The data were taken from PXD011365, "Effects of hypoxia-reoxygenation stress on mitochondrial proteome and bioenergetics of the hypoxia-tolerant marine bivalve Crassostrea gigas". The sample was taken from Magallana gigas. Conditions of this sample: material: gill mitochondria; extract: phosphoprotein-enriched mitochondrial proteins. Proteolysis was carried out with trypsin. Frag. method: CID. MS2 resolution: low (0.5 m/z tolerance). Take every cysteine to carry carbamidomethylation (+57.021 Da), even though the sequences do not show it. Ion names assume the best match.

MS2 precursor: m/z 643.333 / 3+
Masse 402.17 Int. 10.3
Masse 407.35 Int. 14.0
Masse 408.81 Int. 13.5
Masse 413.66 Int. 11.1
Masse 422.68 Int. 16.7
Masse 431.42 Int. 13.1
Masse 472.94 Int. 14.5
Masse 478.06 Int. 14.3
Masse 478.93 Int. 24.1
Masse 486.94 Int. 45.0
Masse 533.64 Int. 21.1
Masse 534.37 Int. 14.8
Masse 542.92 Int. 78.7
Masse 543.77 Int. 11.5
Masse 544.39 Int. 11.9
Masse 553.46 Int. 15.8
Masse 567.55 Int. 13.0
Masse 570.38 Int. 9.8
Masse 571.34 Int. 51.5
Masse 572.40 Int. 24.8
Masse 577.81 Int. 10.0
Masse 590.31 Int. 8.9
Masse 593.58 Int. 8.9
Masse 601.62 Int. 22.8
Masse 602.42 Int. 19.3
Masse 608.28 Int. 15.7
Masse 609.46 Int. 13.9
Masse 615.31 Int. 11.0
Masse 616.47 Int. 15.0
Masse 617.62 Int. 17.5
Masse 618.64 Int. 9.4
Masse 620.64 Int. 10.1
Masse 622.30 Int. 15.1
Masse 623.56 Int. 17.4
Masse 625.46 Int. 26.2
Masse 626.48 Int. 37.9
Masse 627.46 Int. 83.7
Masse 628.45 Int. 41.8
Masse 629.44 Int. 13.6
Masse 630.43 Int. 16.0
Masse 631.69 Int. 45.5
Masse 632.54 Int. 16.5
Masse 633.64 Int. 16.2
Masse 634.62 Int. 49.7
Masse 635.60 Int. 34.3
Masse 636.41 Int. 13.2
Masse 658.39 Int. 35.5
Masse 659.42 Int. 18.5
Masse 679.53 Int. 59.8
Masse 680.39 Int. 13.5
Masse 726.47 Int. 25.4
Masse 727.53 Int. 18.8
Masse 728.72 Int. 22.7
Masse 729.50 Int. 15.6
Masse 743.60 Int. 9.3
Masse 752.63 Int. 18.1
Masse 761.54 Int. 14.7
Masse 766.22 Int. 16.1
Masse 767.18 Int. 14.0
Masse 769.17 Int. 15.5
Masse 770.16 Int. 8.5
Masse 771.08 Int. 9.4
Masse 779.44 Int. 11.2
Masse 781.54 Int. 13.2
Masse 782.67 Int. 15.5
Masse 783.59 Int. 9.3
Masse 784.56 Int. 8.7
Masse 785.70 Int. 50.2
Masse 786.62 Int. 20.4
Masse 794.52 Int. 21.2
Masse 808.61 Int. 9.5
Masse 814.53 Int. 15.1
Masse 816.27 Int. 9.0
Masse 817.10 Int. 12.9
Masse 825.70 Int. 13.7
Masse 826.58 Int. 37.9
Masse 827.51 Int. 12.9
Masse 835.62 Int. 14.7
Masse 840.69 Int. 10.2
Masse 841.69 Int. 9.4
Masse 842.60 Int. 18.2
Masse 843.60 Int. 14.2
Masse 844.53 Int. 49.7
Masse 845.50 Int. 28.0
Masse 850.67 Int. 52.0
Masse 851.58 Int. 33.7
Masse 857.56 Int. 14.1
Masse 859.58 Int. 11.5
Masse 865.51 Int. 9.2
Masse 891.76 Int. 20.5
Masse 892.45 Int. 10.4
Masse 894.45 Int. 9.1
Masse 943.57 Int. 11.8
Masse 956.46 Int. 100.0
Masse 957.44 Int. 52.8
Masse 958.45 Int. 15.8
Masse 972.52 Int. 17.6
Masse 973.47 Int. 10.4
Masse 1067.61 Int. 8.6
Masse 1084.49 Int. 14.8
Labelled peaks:
407.35: y3
478.93: y8^2
486.94: b8^2
542.92: y9^2
544.39: b9^2
570.38: y4
571.34: b5
572.40: b5 M+1
627.46: y5
628.45: y5 M+1
658.39: b6
659.42: b6 M+1
679.53: y11^2
726.47: y6
761.54: b13^2
844.53: b7
845.50: b7 M+1
956.46: y8
957.44: y8 M+1
972.52: b8
973.47: b8 M+1
1084.49: y9
Top candidate: KLTDLSWQN(+0.98)DVGYFIK [0.75]